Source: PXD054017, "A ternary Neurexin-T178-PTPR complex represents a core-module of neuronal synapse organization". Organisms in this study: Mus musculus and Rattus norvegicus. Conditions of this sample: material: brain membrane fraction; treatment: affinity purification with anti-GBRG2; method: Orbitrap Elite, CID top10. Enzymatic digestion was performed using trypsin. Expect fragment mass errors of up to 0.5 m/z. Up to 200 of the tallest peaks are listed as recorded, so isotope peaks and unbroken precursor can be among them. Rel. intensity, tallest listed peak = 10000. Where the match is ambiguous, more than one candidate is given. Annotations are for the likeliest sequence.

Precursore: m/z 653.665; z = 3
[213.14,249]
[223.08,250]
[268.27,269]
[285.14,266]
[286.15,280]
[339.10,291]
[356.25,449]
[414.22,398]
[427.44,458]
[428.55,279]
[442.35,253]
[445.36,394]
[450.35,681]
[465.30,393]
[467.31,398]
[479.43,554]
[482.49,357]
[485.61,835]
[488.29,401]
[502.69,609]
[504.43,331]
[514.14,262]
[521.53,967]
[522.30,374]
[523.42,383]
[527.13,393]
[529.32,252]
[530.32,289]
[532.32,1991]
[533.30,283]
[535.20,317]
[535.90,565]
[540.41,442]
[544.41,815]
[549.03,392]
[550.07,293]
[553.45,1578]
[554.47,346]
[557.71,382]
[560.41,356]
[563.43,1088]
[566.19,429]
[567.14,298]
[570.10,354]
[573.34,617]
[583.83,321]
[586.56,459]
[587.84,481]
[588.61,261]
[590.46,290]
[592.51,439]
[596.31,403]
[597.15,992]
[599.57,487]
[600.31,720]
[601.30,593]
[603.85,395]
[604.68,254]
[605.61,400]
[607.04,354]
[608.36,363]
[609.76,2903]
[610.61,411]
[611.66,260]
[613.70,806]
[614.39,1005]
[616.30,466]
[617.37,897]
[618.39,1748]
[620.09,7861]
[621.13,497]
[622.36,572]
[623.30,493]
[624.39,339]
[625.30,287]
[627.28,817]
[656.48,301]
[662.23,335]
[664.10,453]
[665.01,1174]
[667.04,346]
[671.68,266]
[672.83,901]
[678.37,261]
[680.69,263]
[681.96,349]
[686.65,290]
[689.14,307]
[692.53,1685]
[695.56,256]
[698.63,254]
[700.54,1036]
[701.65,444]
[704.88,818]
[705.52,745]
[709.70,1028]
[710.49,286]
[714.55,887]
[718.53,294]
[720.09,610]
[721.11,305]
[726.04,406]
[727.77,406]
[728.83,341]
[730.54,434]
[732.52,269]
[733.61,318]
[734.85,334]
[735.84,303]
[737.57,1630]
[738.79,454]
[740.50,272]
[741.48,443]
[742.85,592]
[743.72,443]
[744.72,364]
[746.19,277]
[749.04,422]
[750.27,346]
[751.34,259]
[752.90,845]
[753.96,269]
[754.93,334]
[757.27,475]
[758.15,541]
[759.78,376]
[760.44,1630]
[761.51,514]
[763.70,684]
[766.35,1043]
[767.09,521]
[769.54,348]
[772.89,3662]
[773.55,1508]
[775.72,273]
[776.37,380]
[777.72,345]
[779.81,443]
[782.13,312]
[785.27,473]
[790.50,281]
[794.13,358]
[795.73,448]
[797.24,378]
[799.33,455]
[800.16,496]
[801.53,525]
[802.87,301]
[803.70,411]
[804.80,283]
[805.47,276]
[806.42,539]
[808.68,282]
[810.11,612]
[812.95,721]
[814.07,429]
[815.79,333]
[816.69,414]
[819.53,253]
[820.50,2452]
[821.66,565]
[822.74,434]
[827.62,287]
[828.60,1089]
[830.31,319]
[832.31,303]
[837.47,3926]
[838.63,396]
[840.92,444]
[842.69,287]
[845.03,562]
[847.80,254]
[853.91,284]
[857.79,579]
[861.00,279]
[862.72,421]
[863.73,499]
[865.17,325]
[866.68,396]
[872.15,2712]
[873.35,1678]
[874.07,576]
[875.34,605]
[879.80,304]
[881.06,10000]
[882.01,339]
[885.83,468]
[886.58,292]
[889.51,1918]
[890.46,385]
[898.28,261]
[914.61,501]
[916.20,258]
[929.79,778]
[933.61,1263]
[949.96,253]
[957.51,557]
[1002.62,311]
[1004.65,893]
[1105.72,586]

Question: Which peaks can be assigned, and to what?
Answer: y15++ at 881.06 | y16+++ at 620.09 | y14++ at 837.47 | y13++ at 772.89 | y5 at 532.32 | y8 at 889.51 | y12++ at 737.57 | y7 at 760.44 | b11++ at 665.01 | y14-H2O++ at 828.60 | b6-H2O at 597.15 | y11++ at 672.83 | b12++ at 714.55 | y7 iso1 at 761.51 | y8 iso1 at 890.46 | y5 iso1 at 533.30 | b3 at 286.15

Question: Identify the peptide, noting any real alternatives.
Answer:
1. TPSEAERWLEEVSQVAK (0.99)

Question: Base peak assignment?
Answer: Assignment for m/z 881.06: y15++, i.e. the last 15 residues (SEAERWLEEVSQVAK), charge 2+.

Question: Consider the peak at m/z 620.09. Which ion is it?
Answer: Ion: y16+++. m/z: 620.09. Corresponds to the last 16 residues (PSEAERWLEEVSQVAK), charge 3+.